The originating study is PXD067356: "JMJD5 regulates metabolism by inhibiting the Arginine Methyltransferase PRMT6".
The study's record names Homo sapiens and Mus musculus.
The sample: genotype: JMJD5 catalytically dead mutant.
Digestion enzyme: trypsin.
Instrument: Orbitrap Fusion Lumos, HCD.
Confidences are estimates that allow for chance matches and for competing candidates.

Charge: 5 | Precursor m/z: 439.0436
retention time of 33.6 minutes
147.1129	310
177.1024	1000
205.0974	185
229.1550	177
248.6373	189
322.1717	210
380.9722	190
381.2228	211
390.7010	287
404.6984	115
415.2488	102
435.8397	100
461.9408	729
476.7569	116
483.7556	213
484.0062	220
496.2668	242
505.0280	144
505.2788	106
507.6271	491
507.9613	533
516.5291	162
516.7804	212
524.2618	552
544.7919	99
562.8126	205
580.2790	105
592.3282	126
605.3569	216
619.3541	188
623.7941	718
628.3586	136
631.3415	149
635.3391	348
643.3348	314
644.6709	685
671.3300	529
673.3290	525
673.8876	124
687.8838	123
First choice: YRGFFHGVREIVREQGLK
Certainty: fairly high, 90%
Mods: none
Molecular formula: C100H155N31O25
Cleavages seen: 6 of 17
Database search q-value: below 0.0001
Organism: Homo sapiens
Order not fixed by the main ion series: Y1-F4, G7-I11, V12-G16
Ions assigned:
m/z 147.1129: y1
m/z 404.6984: b6(2+)
m/z 415.2488: y7(2+)
m/z 461.9408: y12(3+)
m/z 496.2668: a4
m/z 507.6271: y13(3+)
m/z 507.9613: y13(3+) M+1
m/z 524.2618: b4
m/z 605.3569: y10-H2O(2+)
m/z 643.3348: a5
m/z 644.6709: b16(3+)
m/z 671.3300: b5